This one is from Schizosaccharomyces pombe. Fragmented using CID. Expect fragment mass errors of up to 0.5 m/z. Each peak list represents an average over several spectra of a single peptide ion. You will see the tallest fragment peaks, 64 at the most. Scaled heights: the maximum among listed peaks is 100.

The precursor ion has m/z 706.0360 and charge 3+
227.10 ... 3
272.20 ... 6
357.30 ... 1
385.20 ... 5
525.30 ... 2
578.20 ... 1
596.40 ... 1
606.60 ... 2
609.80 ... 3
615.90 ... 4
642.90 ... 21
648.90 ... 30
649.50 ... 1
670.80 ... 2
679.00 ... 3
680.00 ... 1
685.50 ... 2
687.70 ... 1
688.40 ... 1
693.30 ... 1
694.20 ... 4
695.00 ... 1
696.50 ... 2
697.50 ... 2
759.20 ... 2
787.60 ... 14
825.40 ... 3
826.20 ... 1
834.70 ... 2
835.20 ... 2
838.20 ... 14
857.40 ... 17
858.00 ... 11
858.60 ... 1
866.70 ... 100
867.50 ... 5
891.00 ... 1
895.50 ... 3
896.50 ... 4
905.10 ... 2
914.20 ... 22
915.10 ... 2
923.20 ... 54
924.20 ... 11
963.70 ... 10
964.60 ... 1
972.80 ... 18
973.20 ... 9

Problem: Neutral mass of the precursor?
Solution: Applying (m/z − 1.00728) × 3 yields 2115.086 Da.

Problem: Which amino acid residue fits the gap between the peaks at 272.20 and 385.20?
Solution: The residue matching the gap of 113.00 is leucine or isoleucine (L/I), residue mass 113.08.

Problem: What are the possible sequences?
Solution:
1) TAVLGTGM[Oxidation]SAFIFHYPFLK (99%)

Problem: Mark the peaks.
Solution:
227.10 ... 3 ?
272.20 ... 6 b3
357.30 ... 1 ?
385.20 ... 5 b4
525.30 ... 2 ?
578.20 ... 1 ?
596.40 ... 1 ?
606.60 ... 2 y9^2
609.80 ... 3 ?
615.90 ... 4 y16^3
642.90 ... 21 y17-H2O^3
648.90 ... 30 y17^3
649.50 ... 1 ?
670.80 ... 2 ?
679.00 ... 3 ?
680.00 ... 1 ?
685.50 ... 2 y11^2
687.70 ... 1 ?
688.40 ... 1 ?
693.30 ... 1 ?
694.20 ... 4 ?
695.00 ... 1 ?
696.50 ... 2 ?
697.50 ... 2 ?
759.20 ... 2 y12^2
787.60 ... 14 y13^2
825.40 ... 3 ?
826.20 ... 1 ?
834.70 ... 2 ?
835.20 ... 2 ?
838.20 ... 14 y14^2
857.40 ... 17 y15-H2O^2
858.00 ... 11 ?
858.60 ... 1 ?
866.70 ... 100 y15^2
867.50 ... 5 ?
891.00 ... 1 ?
895.50 ... 3 ?
896.50 ... 4 ?
905.10 ... 2 ?
914.20 ... 22 y16-H2O^2
915.10 ... 2 ?
923.20 ... 54 y16^2
924.20 ... 11 ?
963.70 ... 10 y17-H2O^2
964.60 ... 1 ?
972.80 ... 18 y17^2
973.20 ... 9 ?

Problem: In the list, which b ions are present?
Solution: b3 and b4.

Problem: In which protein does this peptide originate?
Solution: Uncharacterized oxidoreductase C26H5.09c (SPAC26H5.09c, O13991), residues 6 to 24.